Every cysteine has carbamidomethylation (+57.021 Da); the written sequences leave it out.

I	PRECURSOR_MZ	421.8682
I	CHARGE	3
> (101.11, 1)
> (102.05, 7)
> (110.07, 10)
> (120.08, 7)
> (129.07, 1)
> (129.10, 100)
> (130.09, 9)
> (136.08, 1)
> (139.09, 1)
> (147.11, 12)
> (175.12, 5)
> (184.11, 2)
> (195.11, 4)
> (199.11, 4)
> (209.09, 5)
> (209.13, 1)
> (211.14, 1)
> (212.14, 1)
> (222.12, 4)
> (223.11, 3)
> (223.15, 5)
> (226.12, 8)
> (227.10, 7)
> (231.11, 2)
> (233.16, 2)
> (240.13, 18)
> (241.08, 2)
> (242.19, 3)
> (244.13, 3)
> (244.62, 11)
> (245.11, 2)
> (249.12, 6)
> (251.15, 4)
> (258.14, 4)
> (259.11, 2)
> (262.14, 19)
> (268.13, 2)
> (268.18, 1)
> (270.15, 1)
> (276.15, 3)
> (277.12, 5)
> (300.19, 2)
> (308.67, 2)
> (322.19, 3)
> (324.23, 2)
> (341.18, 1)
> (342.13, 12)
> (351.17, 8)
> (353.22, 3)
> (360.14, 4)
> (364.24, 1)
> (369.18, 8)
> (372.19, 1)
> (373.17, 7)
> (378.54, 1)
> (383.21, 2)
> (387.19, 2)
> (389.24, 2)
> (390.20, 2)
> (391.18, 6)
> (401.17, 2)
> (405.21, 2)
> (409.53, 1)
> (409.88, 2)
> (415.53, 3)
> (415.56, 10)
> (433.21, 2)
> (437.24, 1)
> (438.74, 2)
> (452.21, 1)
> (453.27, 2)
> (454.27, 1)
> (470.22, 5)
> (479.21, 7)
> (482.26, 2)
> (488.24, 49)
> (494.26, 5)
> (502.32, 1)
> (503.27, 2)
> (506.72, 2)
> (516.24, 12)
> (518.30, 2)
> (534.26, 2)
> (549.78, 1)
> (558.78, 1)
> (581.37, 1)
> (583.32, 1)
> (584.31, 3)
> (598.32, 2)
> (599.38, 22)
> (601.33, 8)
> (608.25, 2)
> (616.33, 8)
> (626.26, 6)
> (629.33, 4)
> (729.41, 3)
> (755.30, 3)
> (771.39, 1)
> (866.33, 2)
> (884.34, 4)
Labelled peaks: no ion series assigned
Proposed peptide: no peptide assigned

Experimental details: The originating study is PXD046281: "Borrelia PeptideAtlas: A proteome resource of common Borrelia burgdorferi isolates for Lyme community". Sample from Borreliella burgdorferi. Experimental condition: run type: fraction series; strain: B31-5A4; extract: total proteome, high pH reversed-phase fractionation; fraction: fraction 7.